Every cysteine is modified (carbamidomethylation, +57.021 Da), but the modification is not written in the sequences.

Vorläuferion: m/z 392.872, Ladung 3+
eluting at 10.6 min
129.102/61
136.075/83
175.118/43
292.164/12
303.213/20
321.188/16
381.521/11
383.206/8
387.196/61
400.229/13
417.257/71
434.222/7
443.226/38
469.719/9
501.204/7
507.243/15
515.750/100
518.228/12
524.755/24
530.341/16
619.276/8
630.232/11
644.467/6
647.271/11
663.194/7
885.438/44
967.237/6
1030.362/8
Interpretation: KYEDE(-h2o)INKR
Confidence: less likely, 30%
Next best: KYE(-h2o)DEINKR [less likely, 30%]; KYED(-h2o)EINKR [less likely, 30%]
Same sequence; the site is what is uncertain.
Fragment annotation, assuming the first:
  175.118 y1
  303.213 y2
  417.257 y3
  530.341 y4
  321.188 y5²⁺
  885.438 y7
  443.226 y7²⁺
  524.755 y8²⁺
  292.164 b2
  647.271 b5
  400.229 y3-NH3
  434.222 y7-H2O²⁺
  515.750 y8-H2O²⁺
  518.228 b4-H2O
  630.232 b5-NH3
  387.196 precursor-NH3³⁺
  136.075 Y immonium

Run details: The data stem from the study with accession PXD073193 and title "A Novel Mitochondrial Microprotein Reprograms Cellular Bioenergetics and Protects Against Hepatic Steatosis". Sample from Homo sapiens. Experimental condition: extract: immunoprecipitate, in-gel tryptic digest. The digest was prepared with trypsin. The measurements used Orbitrap Exploris 480 as the mass spectrometer and HCD for fragmentation.